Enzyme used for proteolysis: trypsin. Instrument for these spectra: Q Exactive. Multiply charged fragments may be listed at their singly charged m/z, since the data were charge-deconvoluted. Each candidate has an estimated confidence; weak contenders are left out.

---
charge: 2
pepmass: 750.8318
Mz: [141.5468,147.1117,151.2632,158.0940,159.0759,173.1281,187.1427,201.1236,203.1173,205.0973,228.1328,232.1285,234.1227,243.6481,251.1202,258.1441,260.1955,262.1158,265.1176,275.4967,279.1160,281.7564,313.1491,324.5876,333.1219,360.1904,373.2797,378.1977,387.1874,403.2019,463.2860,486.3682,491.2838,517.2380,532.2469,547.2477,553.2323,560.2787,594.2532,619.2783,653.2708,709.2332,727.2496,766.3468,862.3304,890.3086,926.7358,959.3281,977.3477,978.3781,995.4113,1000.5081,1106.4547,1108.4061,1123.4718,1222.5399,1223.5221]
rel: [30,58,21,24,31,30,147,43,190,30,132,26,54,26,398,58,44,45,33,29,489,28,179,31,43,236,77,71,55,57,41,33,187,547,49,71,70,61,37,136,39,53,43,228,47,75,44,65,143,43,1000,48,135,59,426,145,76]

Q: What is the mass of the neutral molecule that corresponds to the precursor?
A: Multiplying (m/z − 1.00728) by 2 gives a neutral mass of 1499.649 Da.

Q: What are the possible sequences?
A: {"FMVQGGDFSEGNGR": "high, 99%"}

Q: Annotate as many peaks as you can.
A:
158.0940,y1-NH3
228.1328,int. VQ
251.1202,a2
279.1160,b2
403.2019,y4
532.2469,y5
553.2323,y11-H2O++
619.2783,y6
766.3468,y7
978.3781,y10-NH3
995.4113,y10
1106.4547,y11-NH3
1123.4718,y11
1222.5399,y12

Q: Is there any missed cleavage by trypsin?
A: Missed cleavages: none.